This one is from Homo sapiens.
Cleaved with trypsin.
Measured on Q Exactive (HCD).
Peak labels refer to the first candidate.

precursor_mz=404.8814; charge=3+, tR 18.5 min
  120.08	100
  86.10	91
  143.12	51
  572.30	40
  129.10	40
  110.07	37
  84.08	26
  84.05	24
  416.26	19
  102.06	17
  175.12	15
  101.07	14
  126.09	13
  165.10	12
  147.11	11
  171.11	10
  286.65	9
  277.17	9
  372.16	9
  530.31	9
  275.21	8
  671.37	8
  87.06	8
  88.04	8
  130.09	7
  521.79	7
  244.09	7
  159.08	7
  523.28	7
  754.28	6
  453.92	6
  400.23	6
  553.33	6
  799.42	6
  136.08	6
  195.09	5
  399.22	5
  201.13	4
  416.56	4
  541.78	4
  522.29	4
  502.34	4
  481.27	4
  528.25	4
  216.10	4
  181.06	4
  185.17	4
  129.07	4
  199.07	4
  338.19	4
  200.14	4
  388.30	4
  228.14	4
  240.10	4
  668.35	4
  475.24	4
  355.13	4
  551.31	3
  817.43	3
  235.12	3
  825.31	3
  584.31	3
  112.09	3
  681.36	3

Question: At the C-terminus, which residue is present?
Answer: R, that is, arginine.

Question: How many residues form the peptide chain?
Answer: 10 residues long.

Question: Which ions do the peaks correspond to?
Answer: 175.12 is y1 | 338.19 is y2 | 475.24 is y3 | 572.30 is y4 | 286.65 is y4²⁺ | 671.37 is y5 | 799.42 is y6 | 171.11 is b2 | 143.12 is a2 | 372.16 is int. NEQ | 84.05 is E-H2O immonium | 86.10 is L/I immonium | 87.06 is N immonium | 101.07 is Q immonium | 102.06 is E immonium | 110.07 is H immonium | 112.09 is R-NH3 immonium | 136.08 is Y immonium

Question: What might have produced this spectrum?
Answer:
1. GLNEQVPHYR (99%)

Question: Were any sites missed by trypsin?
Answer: None present.

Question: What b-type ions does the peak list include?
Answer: b2.

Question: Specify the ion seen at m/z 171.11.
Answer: m/z 171.11 is labelled b2, which refers to the first 2 residues (GL), charge 1+.